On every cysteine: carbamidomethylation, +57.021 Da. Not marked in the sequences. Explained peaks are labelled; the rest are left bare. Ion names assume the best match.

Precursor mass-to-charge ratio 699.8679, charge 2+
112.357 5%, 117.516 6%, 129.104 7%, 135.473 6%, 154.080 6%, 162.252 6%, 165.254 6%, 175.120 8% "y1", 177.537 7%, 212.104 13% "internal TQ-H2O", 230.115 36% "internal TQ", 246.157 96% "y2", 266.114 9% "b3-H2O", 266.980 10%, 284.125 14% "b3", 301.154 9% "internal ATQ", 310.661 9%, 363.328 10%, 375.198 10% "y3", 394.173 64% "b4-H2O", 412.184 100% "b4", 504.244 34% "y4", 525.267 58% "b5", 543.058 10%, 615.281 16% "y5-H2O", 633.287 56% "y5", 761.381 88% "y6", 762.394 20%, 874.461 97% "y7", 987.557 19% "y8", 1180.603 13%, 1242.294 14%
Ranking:
1. [-17.0265]-QATQLLKEEEAR [very high, 99%]
PTMs: cyclisation to pyroglutamate on the N-terminus
Theoretical neutral mass: 1397.7151 Da
Precursor error: +4.4 ppm
Bond coverage: 9 of 11
Order not shown by the fragments: Q1-T3

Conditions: The sample under study is from Homo sapiens. Enzyme: trypsin. Fragmentation was carried out by HCD.